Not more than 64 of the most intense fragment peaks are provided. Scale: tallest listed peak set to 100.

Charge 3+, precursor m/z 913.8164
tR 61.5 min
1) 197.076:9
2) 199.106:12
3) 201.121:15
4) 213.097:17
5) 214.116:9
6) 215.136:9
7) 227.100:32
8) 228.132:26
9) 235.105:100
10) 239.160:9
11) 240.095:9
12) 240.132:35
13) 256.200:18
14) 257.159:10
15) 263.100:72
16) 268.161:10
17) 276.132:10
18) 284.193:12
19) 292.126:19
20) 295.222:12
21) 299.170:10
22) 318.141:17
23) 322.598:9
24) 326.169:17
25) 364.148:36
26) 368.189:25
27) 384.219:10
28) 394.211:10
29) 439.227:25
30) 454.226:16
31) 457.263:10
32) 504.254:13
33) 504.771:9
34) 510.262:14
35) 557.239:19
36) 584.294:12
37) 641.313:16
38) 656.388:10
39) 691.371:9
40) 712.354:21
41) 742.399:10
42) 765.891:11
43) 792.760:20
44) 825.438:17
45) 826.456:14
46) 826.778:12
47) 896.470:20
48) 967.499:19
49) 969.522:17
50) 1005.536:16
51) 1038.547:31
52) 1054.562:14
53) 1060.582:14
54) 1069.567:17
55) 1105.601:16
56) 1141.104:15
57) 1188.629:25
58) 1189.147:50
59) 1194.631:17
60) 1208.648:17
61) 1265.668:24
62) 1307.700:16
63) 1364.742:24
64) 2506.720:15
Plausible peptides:
1) DFTPAAQAAFQKVVAGVAAALAHKYH[+57.0215] (90%)
Molecular formula: C126H191N35O34
Theoretical neutral mass: 2738.4293 Da
Mass error: -0.7 ppm
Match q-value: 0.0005
Observed mass: 2738.427 Da
Order not shown by the fragments: D1-F2, P4-A8, A9-V13, G16-V17, K24-Y25
Interpreted peaks: 199.106 [internal TP], 213.097 [y1], 214.116 [internal AAA], 228.132 [internal VAG], 235.105 [a2], 240.132 [internal PAA], 257.159 [internal QK], 263.100 [b2], 276.132 [internal FQ], 299.170 [internal AGVA], 364.148 [b3], 368.189 [internal PAAQ], 439.227 [internal PAAQA], 504.254 [y3], 510.262 [internal PAAQAA], 641.313 [y4], 712.354 [y5], 792.760 [y23^3], 825.438 [y6], 896.470 [y7], 967.499 [y8], 969.522 [y18^2], 1005.536 [b21-H2O^2], 1038.547 [y9], 1060.582 [y20-NH3^2], 1188.629 [y23^2], 1194.631 [y11], 1265.668 [y12], 1364.742 [y13]

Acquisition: Recorded for this sample: genotype: wild type; material: liver. Proteins were digested with trypsin. The technique used to fragment the peptides was HCD.